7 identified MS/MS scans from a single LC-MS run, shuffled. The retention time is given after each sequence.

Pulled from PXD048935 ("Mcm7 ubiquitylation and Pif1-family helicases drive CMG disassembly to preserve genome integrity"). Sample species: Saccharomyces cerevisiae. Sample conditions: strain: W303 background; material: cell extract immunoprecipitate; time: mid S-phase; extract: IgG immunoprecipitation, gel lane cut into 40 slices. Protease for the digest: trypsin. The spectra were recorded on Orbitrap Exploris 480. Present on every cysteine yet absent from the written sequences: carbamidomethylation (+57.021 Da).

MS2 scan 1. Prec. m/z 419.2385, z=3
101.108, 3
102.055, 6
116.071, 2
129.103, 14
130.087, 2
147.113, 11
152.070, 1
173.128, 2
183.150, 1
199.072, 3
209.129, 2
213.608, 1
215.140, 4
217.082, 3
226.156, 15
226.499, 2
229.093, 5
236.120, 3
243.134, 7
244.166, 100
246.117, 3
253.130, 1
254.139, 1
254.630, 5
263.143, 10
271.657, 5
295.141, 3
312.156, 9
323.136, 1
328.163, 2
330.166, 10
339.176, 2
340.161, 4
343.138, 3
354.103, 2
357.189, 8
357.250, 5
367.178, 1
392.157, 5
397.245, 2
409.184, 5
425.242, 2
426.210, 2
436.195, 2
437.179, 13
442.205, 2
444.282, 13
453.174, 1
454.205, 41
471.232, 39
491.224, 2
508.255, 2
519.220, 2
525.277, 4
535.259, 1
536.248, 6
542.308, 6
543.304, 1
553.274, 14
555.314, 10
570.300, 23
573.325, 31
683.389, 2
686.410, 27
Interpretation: KNNNVLESLPK
Conf.: confident
Fragment annotation:
101.108, 3 <a1>
102.055, 6 <imm E>
116.071, 2 <none>
129.103, 14 <y1-H2O>
130.087, 2 <y1-NH3>
147.113, 11 <y1>
152.070, 1 <none>
173.128, 2 <none>
183.150, 1 <none>
199.072, 3 <int(ES-H2O)>
209.129, 2 <none>
213.608, 1 <none>
215.140, 4 <int(LE-CO)>
217.082, 3 <int(ES)>
226.156, 15 <y2-H2O>
226.499, 2 <none>
229.093, 5 <int(NN)>
236.120, 3 <b4 2+>
243.134, 7 <int(LE)>
244.166, 100 <y2>
246.117, 3 <none>
253.130, 1 <none>
254.139, 1 <none>
254.630, 5 <none>
263.143, 10 <none>
271.657, 5 <none>
295.141, 3 <none>
312.156, 9 <int(LES-H2O)>
323.136, 1 <none>
328.163, 2 <int(NNV)>
330.166, 10 <int(LES)>
339.176, 2 <b3-H2O>
340.161, 4 <b3-NH3>
343.138, 3 <int(NNN)>
354.103, 2 <none>
357.189, 8 <b3>
357.250, 5 <y3>
367.178, 1 <none>
392.157, 5 <none>
397.245, 2 <none>
409.184, 5 <none>
425.242, 2 <none>
426.210, 2 <none>
436.195, 2 <none>
437.179, 13 <none>
442.205, 2 <int(NNNV)>
444.282, 13 <y4>
453.174, 1 <none>
454.205, 41 <b4-NH3>
471.232, 39 <b4>
491.224, 2 <none>
508.255, 2 <none>
519.220, 2 <none>
525.277, 4 <none>
535.259, 1 <none>
536.248, 6 <none>
542.308, 6 <a5>
543.304, 1 <none>
553.274, 14 <b5-NH3>
555.314, 10 <y5-H2O>
570.300, 23 <b5>
573.325, 31 <y5>
683.389, 2 <b6>
686.410, 27 <y6>
Elution time: 15.4 minutes

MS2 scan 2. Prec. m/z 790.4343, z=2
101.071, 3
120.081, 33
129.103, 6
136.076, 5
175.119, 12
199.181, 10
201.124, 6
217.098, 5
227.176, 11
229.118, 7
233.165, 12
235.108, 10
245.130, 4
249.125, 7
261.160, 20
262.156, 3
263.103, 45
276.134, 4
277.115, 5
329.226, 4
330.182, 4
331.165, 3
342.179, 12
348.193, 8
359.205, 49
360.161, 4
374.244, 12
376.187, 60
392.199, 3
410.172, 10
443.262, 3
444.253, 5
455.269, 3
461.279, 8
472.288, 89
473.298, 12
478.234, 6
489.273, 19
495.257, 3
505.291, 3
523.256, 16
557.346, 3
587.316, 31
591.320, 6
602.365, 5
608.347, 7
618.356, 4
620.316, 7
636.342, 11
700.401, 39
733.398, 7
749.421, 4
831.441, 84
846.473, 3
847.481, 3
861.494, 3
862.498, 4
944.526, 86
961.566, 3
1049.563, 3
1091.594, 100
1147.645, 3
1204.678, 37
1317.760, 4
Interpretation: FDILFLMLDIPSR
Conf.: confident
Fragment annotation:
101.071, 3 <none>
120.081, 33 <imm F>
129.103, 6 <none>
136.076, 5 <none>
175.119, 12 <y1>
199.181, 10 <int(IL-CO)>
201.124, 6 <int(DI-CO)>
217.098, 5 <none>
227.176, 11 <int(IL)>
229.118, 7 <int(DI)>
233.165, 12 <int(LF-CO)>
235.108, 10 <a2>
245.130, 4 <int(LM)>
249.125, 7 <none>
261.160, 20 <int(LF)>
262.156, 3 <none>
263.103, 45 <b2>
276.134, 4 <none>
277.115, 5 <none>
329.226, 4 <none>
330.182, 4 <none>
331.165, 3 <none>
342.179, 12 <y3-NH3>
348.193, 8 <a3>
359.205, 49 <y3>
360.161, 4 <int(MLD)>
374.244, 12 <int(ILF)>
376.187, 60 <b3>
392.199, 3 <int(FLM)>
410.172, 10 <none>
443.262, 3 <none>
444.253, 5 <none>
455.269, 3 <none>
461.279, 8 <a4>
472.288, 89 <y4>
473.298, 12 <none>
478.234, 6 <none>
489.273, 19 <b4>
495.257, 3 <none>
505.291, 3 <none>
523.256, 16 <none>
557.346, 3 <none>
587.316, 31 <y5>
591.320, 6 <none>
602.365, 5 <none>
608.347, 7 <a5>
618.356, 4 <none>
620.316, 7 <none>
636.342, 11 <b5>
700.401, 39 <y6>
733.398, 7 <none>
749.421, 4 <b6>
831.441, 84 <y7>
846.473, 3 <none>
847.481, 3 <none>
861.494, 3 <none>
862.498, 4 <none>
944.526, 86 <y8>
961.566, 3 <none>
1049.563, 3 <none>
1091.594, 100 <y9>
1147.645, 3 <none>
1204.678, 37 <y10>
1317.760, 4 <y11>
Elution time: 28.2 minutes

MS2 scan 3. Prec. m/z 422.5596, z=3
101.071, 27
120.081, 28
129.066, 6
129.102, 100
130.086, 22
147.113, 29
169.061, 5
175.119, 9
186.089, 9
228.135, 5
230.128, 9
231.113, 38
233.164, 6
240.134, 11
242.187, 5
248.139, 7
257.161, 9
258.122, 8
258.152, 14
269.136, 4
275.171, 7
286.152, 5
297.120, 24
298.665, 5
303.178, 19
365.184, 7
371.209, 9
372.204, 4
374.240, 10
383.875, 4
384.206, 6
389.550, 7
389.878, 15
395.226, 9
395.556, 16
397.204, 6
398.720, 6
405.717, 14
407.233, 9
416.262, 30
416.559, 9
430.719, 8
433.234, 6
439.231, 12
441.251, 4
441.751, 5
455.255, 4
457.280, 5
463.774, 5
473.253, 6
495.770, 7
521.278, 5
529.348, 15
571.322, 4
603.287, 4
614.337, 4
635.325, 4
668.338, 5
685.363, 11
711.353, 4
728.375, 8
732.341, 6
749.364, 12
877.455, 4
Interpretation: QFIKNNM[+15.9949]VQK
Conf.: confident
Fragment annotation:
101.071, 27 <a1>
120.081, 28 <imm F>
129.066, 6 <none>
129.102, 100 <y1-H2O>
130.086, 22 <y1-NH3>
147.113, 29 <y1>
169.061, 5 <none>
175.119, 9 <none>
186.089, 9 <none>
228.135, 5 <none>
230.128, 9 <none>
231.113, 38 <none>
233.164, 6 <none>
240.134, 11 <none>
242.187, 5 <none>
248.139, 7 <a2>
257.161, 9 <y2-H2O>
258.122, 8 <b2-H2O>
258.152, 14 <none>
269.136, 4 <none>
275.171, 7 <y2>
286.152, 5 <none>
297.120, 24 <none>
298.665, 5 <none>
303.178, 19 <none>
365.184, 7 <none>
371.209, 9 <b3-H2O>
372.204, 4 <none>
374.240, 10 <y3>
383.875, 4 <none>
384.206, 6 <none>
389.550, 7 <none>
389.878, 15 <none>
395.226, 9 <none>
395.556, 16 <none>
397.204, 6 <none>
398.720, 6 <none>
405.717, 14 <none>
407.233, 9 <y7-CH4SO 2+>
416.262, 30 <none>
416.559, 9 <p-H2O 3+>
430.719, 8 <y7-NH3 2+>
433.234, 6 <none>
439.231, 12 <y7 2+>
441.251, 4 <none>
441.751, 5 <none>
455.255, 4 <none>
457.280, 5 <y4-CH4SO>
463.774, 5 <y8-CH4SO 2+>
473.253, 6 <none>
495.770, 7 <y8 2+>
521.278, 5 <y4>
529.348, 15 <none>
571.322, 4 <y5-CH4SO>
603.287, 4 <none>
614.337, 4 <b5-NH3>
635.325, 4 <y5>
668.338, 5 <none>
685.363, 11 <y6-CH4SO>
711.353, 4 <none>
728.375, 8 <b6-NH3>
732.341, 6 <y6-NH3>
749.364, 12 <y6>
877.455, 4 <y7>
Elution time: 11.4 minutes

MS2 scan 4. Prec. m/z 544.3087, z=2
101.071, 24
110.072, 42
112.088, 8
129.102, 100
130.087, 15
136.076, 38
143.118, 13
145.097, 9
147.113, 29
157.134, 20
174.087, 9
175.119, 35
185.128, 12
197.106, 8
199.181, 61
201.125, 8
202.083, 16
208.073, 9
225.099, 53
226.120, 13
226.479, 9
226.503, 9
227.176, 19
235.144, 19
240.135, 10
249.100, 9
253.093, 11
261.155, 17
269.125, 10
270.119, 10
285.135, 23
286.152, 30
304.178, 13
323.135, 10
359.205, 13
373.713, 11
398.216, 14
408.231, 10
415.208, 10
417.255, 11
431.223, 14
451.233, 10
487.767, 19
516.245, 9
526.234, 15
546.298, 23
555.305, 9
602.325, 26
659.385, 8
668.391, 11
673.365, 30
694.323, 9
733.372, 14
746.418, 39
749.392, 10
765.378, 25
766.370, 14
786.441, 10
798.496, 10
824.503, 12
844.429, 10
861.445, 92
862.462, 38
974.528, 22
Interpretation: ILDSIENRK
Conf.: confident
Fragment annotation:
101.071, 24 <none>
110.072, 42 <none>
112.088, 8 <imm R-NH3>
129.102, 100 <y1-H2O>
130.087, 15 <y1-NH3>
136.076, 38 <none>
143.118, 13 <none>
145.097, 9 <none>
147.113, 29 <y1>
157.134, 20 <none>
174.087, 9 <none>
175.119, 35 <none>
185.128, 12 <none>
197.106, 8 <none>
199.181, 61 <a2>
201.125, 8 <none>
202.083, 16 <none>
208.073, 9 <none>
225.099, 53 <none>
226.120, 13 <none>
226.479, 9 <none>
226.503, 9 <none>
227.176, 19 <b2>
235.144, 19 <none>
240.135, 10 <none>
249.100, 9 <none>
253.093, 11 <none>
261.155, 17 <none>
269.125, 10 <none>
270.119, 10 <none>
285.135, 23 <none>
286.152, 30 <none>
304.178, 13 <none>
323.135, 10 <none>
359.205, 13 <none>
373.713, 11 <y6 2+>
398.216, 14 <none>
408.231, 10 <none>
415.208, 10 <none>
417.255, 11 <y3>
431.223, 14 <y7 2+>
451.233, 10 <none>
487.767, 19 <y8 2+>
516.245, 9 <none>
526.234, 15 <none>
546.298, 23 <y4>
555.305, 9 <none>
602.325, 26 <none>
659.385, 8 <y5>
668.391, 11 <none>
673.365, 30 <none>
694.323, 9 <none>
733.372, 14 <none>
746.418, 39 <y6>
749.392, 10 <none>
765.378, 25 <none>
766.370, 14 <none>
786.441, 10 <none>
798.496, 10 <none>
824.503, 12 <none>
844.429, 10 <none>
861.445, 92 <y7>
862.462, 38 <none>
974.528, 22 <y8>
Elution time: 12.9 minutes

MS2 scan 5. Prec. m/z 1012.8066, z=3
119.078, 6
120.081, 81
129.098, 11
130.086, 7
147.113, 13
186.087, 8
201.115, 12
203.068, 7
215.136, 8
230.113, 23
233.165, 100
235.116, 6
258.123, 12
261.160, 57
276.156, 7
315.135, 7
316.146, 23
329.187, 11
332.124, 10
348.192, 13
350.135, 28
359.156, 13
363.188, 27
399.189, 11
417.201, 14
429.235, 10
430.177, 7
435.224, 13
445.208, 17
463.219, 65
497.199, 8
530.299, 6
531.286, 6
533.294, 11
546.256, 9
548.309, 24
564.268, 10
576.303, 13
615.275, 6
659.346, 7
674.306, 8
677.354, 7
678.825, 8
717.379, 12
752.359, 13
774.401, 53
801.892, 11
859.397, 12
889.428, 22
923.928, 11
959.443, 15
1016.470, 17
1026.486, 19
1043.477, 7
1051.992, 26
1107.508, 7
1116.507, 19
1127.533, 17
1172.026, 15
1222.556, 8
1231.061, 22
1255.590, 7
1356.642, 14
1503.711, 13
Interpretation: LFSDITQEANAEDVFTQTHDGPSGLSEK
Conf.: confident
Fragment annotation:
119.078, 6 <none>
120.081, 81 <imm F>
129.098, 11 <none>
130.086, 7 <y1-NH3>
147.113, 13 <y1>
186.087, 8 <int(AN)>
201.115, 12 <none>
203.068, 7 <int(SD)>
215.136, 8 <none>
230.113, 23 <int(TQ)>
233.165, 100 <a2>
235.116, 6 <none>
258.123, 12 <none>
261.160, 57 <b2>
276.156, 7 <y2>
315.135, 7 <none>
316.146, 23 <none>
329.187, 11 <none>
332.124, 10 <int(FSD-H2O)>
348.192, 13 <b3>
350.135, 28 <int(FSD)>
359.156, 13 <int(TQE)>
363.188, 27 <y3>
399.189, 11 <none>
417.201, 14 <int(SDIT)>
429.235, 10 <none>
430.177, 7 <none>
435.224, 13 <a4>
445.208, 17 <none>
463.219, 65 <b4>
497.199, 8 <none>
530.299, 6 <none>
531.286, 6 <none>
533.294, 11 <y5>
546.256, 9 <none>
548.309, 24 <a5>
564.268, 10 <y11 2+>
576.303, 13 <b5>
615.275, 6 <none>
659.346, 7 <b6-H2O>
674.306, 8 <none>
677.354, 7 <b6>
678.825, 8 <y13 2+>
717.379, 12 <y7>
752.359, 13 <y14 2+>
774.401, 53 <y8>
801.892, 11 <y15 2+>
859.397, 12 <none>
889.428, 22 <y9>
923.928, 11 <y17 2+>
959.443, 15 <y18 2+>
1016.470, 17 <y19 2+>
1026.486, 19 <y10>
1043.477, 7 <y20-NH3 2+>
1051.992, 26 <y20 2+>
1107.508, 7 <y21-H2O 2+>
1116.507, 19 <y21 2+>
1127.533, 17 <y11>
1172.026, 15 <y22-NH3 2+>
1222.556, 8 <y23-NH3 2+>
1231.061, 22 <y23 2+>
1255.590, 7 <y12>
1356.642, 14 <y13>
1503.711, 13 <y14>
Elution time: 24.0 minutes

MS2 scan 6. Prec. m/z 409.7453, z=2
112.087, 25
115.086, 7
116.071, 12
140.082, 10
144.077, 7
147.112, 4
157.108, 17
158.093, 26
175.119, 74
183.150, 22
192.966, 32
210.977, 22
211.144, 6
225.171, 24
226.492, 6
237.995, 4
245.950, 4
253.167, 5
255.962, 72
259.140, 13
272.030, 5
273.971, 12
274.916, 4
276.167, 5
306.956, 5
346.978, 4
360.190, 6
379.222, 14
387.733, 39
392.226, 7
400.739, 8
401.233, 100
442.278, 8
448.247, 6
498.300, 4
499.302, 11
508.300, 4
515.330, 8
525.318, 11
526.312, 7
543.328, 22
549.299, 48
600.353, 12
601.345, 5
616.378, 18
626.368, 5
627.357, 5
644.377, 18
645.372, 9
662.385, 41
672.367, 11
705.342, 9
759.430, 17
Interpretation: RITATTR
Conf.: confident
Fragment annotation:
112.087, 25 <imm R-NH3>
115.086, 7 <none>
116.071, 12 <none>
140.082, 10 <none>
144.077, 7 <none>
147.112, 4 <none>
157.108, 17 <y1-H2O>
158.093, 26 <y1-NH3>
175.119, 74 <y1>
183.150, 22 <none>
192.966, 32 <none>
210.977, 22 <none>
211.144, 6 <none>
225.171, 24 <none>
226.492, 6 <none>
237.995, 4 <none>
245.950, 4 <none>
253.167, 5 <b2-NH3>
255.962, 72 <none>
259.140, 13 <y2-NH3>
272.030, 5 <none>
273.971, 12 <none>
274.916, 4 <none>
276.167, 5 <y2>
306.956, 5 <none>
346.978, 4 <none>
360.190, 6 <y3-NH3>
379.222, 14 <none>
387.733, 39 <none>
392.226, 7 <none>
400.739, 8 <p-H2O 2+>
401.233, 100 <p-NH3 2+>
442.278, 8 <b4>
448.247, 6 <y4>
498.300, 4 <none>
499.302, 11 <none>
508.300, 4 <none>
515.330, 8 <a5>
525.318, 11 <b5-H2O>
526.312, 7 <none>
543.328, 22 <b5>
549.299, 48 <y5>
600.353, 12 <none>
601.345, 5 <none>
616.378, 18 <a6>
626.368, 5 <b6-H2O>
627.357, 5 <none>
644.377, 18 <b6>
645.372, 9 <none>
662.385, 41 <y6>
672.367, 11 <none>
705.342, 9 <none>
759.430, 17 <none>
Elution time: 6.8 minutes

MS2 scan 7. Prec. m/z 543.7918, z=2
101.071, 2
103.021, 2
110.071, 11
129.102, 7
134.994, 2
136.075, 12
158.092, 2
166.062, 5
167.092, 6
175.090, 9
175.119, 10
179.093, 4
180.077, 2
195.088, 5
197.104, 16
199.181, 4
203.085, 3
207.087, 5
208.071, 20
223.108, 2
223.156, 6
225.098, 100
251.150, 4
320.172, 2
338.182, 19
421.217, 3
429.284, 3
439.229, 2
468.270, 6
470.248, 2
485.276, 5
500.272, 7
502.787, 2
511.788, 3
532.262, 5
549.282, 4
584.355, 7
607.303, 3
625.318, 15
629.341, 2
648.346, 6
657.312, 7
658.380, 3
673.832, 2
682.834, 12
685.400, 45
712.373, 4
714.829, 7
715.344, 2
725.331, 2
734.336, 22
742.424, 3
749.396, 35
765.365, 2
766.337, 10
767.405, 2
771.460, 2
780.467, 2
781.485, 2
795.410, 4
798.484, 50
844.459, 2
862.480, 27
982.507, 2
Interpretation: SHIFNIPMK
Conf.: probable
Fragment annotation:
101.071, 2 <none>
103.021, 2 <none>
110.071, 11 <imm H>
129.102, 7 <y1-H2O>
134.994, 2 <none>
136.075, 12 <none>
158.092, 2 <none>
166.062, 5 <none>
167.092, 6 <none>
175.090, 9 <none>
175.119, 10 <none>
179.093, 4 <none>
180.077, 2 <none>
195.088, 5 <none>
197.104, 16 <a2>
199.181, 4 <none>
203.085, 3 <none>
207.087, 5 <b2-H2O>
208.071, 20 <none>
223.108, 2 <none>
223.156, 6 <none>
225.098, 100 <b2>
251.150, 4 <none>
320.172, 2 <b3-H2O>
338.182, 19 <b3>
421.217, 3 <none>
429.284, 3 <none>
439.229, 2 <none>
468.270, 6 <none>
470.248, 2 <none>
485.276, 5 <none>
500.272, 7 <y8 2+>
502.787, 2 <none>
511.788, 3 <none>
532.262, 5 <none>
549.282, 4 <none>
584.355, 7 <none>
607.303, 3 <none>
625.318, 15 <none>
629.341, 2 <none>
648.346, 6 <none>
657.312, 7 <none>
658.380, 3 <none>
673.832, 2 <none>
682.834, 12 <none>
685.400, 45 <none>
712.373, 4 <b6>
714.829, 7 <none>
715.344, 2 <none>
725.331, 2 <none>
734.336, 22 <none>
742.424, 3 <none>
749.396, 35 <y6>
765.365, 2 <none>
766.337, 10 <none>
767.405, 2 <none>
771.460, 2 <none>
780.467, 2 <none>
781.485, 2 <none>
795.410, 4 <none>
798.484, 50 <none>
844.459, 2 <none>
862.480, 27 <y7>
982.507, 2 <y8-NH3>
Elution time: 12.3 minutes